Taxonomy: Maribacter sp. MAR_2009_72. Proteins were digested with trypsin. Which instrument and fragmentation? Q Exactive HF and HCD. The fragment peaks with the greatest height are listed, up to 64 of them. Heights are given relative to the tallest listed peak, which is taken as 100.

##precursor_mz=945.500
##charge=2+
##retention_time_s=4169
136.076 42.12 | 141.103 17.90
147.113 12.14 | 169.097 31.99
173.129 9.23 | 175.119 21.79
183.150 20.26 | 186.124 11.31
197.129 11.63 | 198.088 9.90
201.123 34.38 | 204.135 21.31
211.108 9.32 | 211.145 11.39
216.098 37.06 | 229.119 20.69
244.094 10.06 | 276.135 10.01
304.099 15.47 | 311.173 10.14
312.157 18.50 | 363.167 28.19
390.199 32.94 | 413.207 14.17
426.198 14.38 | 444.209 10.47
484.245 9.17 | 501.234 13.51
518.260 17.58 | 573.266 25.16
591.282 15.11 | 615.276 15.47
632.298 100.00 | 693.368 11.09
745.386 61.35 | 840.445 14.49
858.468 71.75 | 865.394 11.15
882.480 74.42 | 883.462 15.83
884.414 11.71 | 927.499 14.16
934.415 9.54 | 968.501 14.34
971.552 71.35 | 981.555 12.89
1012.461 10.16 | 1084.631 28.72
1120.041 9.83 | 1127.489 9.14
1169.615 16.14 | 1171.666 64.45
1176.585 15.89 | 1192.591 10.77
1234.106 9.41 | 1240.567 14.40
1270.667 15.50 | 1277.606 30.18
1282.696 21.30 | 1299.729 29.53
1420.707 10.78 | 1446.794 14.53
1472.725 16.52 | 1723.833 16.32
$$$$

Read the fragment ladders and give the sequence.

From precursor m/z 945.500 and charge 2+, the neutral mass comes to 1888.985 Da.

y series, read from the C-terminus, starting from water plus a proton (19.018):
y1 147.113: +128.095 = K
y2 204.135: +57.022 = G
y 390.199: +186.064 = a gap (could be W, or A + D, or E + G, in either order)
y 518.260: +128.061 = Q
y 632.298: +114.038 = N
y 745.386: +113.088 = L/I
y 858.468: +113.082 = L/I
y 971.552: +113.084 = L/I
y 1084.631: +113.079 = L/I
y 1171.666: +87.035 = S
y 1299.729: +128.063 = Q
y 1446.794: +147.065 = F
End of the y ladder to MH+: 443.20 = residues not identified by this step

Series: b; read from: N-terminus; start: a proton (1.007):
b2 229.119: +228.112 = a gap (could be D + L/I, or E + V, or M + P, in either order)
b4 444.209: +215.090 = a gap (could be N + T, or Q + S, in either order)
b5 591.282: +147.073 = F

The steps fix [gap 228.112][gap 215.090]FQSLLLLNQ[gap 186.064]GK, where a mass stands for residues that they leave open. Any L could be I.

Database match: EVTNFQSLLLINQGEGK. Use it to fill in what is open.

The gap of 228.112 is EV, calculated 228.111.
The gap of 215.090 is TN, calculated 215.091.
The gap of 186.064 is GE, calculated 186.064.
Peptide mass: 1888.989 Da (calculated).

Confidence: 99%
Peaks accounted for:
mz,ion
147.113,y1
204.135,y2
390.199,y4
518.260,y5
632.298,y6
745.386,y7
858.468,y8
971.552,y9
1084.631,y10
1171.666,y11
1299.729,y12
1446.794,y13
229.119,b2
444.209,b4
591.282,b5
186.124,y2-H2O
501.234,y5-NH3
615.276,y6-NH3
1282.696,y12-NH3
211.108,b2-H2O
312.157,b3-H2O
426.198,b4-H2O
573.266,b5-H2O
201.123,a2
198.088,int(TN-H2O)
216.098,int(TN)
244.094,int(GEG)
276.135,int(FQ)
363.167,int(TNF)